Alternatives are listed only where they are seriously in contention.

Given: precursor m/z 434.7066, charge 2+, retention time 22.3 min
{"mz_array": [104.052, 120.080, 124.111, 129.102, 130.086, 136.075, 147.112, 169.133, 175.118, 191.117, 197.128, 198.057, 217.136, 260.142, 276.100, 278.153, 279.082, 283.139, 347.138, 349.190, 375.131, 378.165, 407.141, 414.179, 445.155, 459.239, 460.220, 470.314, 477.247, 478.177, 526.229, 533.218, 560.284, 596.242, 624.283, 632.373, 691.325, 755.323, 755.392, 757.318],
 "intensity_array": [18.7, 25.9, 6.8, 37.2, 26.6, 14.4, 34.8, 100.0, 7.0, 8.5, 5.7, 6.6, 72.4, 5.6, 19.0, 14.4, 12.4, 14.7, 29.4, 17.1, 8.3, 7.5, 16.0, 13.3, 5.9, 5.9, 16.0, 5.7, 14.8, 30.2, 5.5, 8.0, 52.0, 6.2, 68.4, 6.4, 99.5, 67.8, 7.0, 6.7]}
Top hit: IMM(+15.99)QAMK
Certainty: 99%
Modifications: oxidation on M3
Formula: C35H65N9O10S3
Precursor error: -3.5 ppm
Cleavages seen: 6 of 6
Protein match: Candidate bifunctional family GT51 beta-glycosyltransferase/PBP transpeptidase (Candidate murein polymerase) Glycosyltransferase family 51 (Fjoh_0889, A5FLJ8)
Residues: 363-369
Protein's organism: Flavobacterium johnsoniae
Measured neutral mass: 867.399 Da
Ion assignments:
147.112: y1
278.153: y2
349.190: y3
477.247: y4
624.283: y5
755.323: y6
378.165: y6++
129.102: y1-H2O
130.086: y1-NH3
260.142: y2-H2O
459.239: y4-H2O
460.220: y4-NH3
560.284: y5-CH4SO
691.325: y6-CH4SO
217.136: a2
347.138: internal M(+15.99)QA
407.141: internal MM(+15.99)Q
478.177: internal MM(+15.99)QA
104.052: imm M

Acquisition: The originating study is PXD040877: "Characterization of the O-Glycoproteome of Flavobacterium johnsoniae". Sample species: Flavobacterium johnsoniae UW101. The enzyme used for digestion was trypsin. The instrument was Orbitrap Fusion Lumos.